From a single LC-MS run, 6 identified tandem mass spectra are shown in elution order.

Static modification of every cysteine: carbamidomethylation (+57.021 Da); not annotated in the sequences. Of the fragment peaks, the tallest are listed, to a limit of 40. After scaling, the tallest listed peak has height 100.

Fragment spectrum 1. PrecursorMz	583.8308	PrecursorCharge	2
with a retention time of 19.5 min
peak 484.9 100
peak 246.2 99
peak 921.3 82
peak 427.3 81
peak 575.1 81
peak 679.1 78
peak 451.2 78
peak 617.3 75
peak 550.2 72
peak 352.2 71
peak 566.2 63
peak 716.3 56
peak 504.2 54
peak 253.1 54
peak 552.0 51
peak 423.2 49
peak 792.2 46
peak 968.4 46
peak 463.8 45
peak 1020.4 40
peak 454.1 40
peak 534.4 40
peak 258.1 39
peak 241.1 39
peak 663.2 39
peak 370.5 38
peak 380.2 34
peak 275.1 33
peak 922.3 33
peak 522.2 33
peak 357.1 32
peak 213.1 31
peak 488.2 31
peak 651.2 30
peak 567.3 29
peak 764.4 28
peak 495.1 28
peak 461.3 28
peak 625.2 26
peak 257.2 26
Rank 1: VVDHVITQQK
Match confidence: almost certain, 99%
Mass error: +1.3 ppm; Matched intensity: 41%; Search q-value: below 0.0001
Peak annotations: 257.2 y2-18; 275.1 y2; 427.3 y7^2; 451.2 b4; 484.9 y8^2; 504.2 y4; 534.4 y9^2; 550.2 b5; 575.1 p-18^2; 617.3 y5; 716.3 y6; 764.4 b7; 968.4 y8; 1020.4 b9

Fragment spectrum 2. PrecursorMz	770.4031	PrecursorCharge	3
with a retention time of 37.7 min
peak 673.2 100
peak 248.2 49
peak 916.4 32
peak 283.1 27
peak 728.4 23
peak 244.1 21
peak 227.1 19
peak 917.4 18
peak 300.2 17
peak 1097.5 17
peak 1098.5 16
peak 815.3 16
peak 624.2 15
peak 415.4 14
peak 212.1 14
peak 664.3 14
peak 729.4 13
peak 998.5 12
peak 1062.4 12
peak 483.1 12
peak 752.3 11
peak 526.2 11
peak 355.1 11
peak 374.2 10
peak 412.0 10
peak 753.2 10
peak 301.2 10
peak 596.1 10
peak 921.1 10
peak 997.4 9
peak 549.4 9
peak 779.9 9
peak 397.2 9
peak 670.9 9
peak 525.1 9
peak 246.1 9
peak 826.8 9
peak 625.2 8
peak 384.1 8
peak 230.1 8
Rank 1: LLDQNGQPVPNAPVRFEADTK
Match confidence: highly likely, 90%
Mass error: +2.7 ppm; Matched intensity: 32%; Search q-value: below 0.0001
Peak annotations: 227.1 b2; 230.1 y2-18; 248.2 y2; 483.1 y8^2 or b9^2; 673.2 y12^2 or b13^2; 752.3 b7-17; 1062.4 y9 or b10

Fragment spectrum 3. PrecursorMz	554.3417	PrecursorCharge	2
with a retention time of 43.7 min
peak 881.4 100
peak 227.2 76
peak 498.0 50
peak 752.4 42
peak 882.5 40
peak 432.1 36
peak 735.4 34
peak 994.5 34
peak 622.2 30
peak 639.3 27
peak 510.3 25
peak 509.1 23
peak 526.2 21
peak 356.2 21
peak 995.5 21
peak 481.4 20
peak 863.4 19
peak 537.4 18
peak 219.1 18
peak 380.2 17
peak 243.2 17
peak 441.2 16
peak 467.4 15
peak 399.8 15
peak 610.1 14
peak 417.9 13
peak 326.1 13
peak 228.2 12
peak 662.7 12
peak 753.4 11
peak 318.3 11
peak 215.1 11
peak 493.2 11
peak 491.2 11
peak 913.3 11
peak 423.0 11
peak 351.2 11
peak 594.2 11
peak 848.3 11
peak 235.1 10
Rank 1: ILEIEHLLK
Match confidence: almost certain, 99%
Mass error: -1.0 ppm; Matched intensity: 61%; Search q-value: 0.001
Peak annotations: 227.2 b2; 243.2 y2-17; 356.2 b3; 441.2 y7^2 or a4; 481.4 b8^2; 498.0 y8^2; 510.3 y4; 639.3 y5; 735.4 b6; 752.4 y6; 753.4 y6 13C; 848.3 b7; 863.4 y7-18; 881.4 y7; 882.5 y7 13C; 994.5 y8; 995.5 y8 13C

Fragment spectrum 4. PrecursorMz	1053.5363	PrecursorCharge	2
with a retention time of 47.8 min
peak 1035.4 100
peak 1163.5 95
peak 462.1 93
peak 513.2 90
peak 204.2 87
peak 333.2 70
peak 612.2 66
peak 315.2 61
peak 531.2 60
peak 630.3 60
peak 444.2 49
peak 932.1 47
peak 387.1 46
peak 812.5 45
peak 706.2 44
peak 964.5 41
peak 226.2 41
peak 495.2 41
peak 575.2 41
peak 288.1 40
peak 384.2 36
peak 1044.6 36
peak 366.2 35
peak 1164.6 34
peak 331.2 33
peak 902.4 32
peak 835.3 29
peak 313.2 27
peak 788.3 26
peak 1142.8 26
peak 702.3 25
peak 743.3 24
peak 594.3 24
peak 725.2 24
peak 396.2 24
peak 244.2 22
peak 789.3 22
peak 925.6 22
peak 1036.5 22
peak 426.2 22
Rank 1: GSVSAEVISLKAEEMIEEGK
Match confidence: almost certain, 99%
Mass error: +0.9 ppm; Matched intensity: 72%; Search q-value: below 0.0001
Peak annotations: 204.2 y2; 226.2 b3-18; 244.2 b3; 313.2 b4-18; 331.2 b4; 333.2 y3; 384.2 b5-18; 462.1 y4; 513.2 b6-18; 531.2 b6; 575.2 y5; 630.3 b7; 706.2 y6; 725.2 b8-18; 743.3 b8; 788.3 y14^2; 812.5 b9-18; 835.3 y7; 925.6 b10-18; 932.1 y17^2; 964.5 y8; 1035.4 y9; 1036.5 y9 13C; 1044.6 p-18^2; 1142.8 b12; 1163.5 y10; 1164.6 y10 13C

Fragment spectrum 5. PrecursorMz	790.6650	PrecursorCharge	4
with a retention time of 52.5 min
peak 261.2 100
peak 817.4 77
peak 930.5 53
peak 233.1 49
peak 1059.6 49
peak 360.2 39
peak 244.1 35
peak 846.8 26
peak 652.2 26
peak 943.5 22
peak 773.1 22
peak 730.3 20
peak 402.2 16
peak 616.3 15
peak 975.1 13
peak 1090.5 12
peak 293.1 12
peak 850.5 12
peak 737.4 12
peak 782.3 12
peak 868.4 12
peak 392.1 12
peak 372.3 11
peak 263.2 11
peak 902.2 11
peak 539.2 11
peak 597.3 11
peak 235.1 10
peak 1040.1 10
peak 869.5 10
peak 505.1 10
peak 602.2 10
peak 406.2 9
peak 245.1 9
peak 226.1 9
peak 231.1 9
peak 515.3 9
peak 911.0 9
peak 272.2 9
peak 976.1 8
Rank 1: EAALKLELLTEEQFNEMVKPEDMVKPK
Match confidence: highly likely, 90%
Mass error: +2.1 ppm; Matched intensity: 26%; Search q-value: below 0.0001
Peak annotations: 226.1 y2-18; 244.1 y2 or a3; 272.2 b3; 372.3 y3; 602.2 y5; 737.4 b7-18; 773.1 y13^2; 846.8 y14^2; 850.5 b8-18; 868.4 b8; 911.0 y15^2; 943.5 y8; 975.1 y16^2; 1090.5 y18^2

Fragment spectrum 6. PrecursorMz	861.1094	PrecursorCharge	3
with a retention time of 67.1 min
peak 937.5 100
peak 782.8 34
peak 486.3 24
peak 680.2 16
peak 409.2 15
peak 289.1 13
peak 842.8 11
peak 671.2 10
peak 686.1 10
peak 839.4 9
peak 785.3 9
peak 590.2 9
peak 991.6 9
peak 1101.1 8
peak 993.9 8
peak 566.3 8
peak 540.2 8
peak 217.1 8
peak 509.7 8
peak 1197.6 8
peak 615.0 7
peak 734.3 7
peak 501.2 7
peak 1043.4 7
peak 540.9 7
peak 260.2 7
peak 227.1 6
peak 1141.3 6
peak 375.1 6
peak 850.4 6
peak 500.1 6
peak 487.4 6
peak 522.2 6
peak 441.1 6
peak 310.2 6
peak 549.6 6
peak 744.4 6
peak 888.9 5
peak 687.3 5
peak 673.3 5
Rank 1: HGTIPPMDFTVLMNELVAEPELK
Match confidence: highly likely, 90%
Mass error: +3.7 ppm; Matched intensity: 24%; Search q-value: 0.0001
Peak annotations: 260.2 y2; 409.2 b4; 486.3 y4; 487.4 y4 13C; 590.2 b11-18^2 or b11-17^2; 686.1 y6; 687.3 y6 13C; 734.3 b7; 785.3 y7; 842.8 b15^2; 1141.3 y10

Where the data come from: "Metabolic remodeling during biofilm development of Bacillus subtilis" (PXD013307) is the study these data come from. The sample analysed here came from Bacillus subtilis subsp. subtilis NCIB 3610 = ATCC 6051 = DSM 10. Digestion protease: trypsin. Ion dissociation was performed by HCD. Low-resolution MS/MS; allow 0.5 m/z on fragment masses.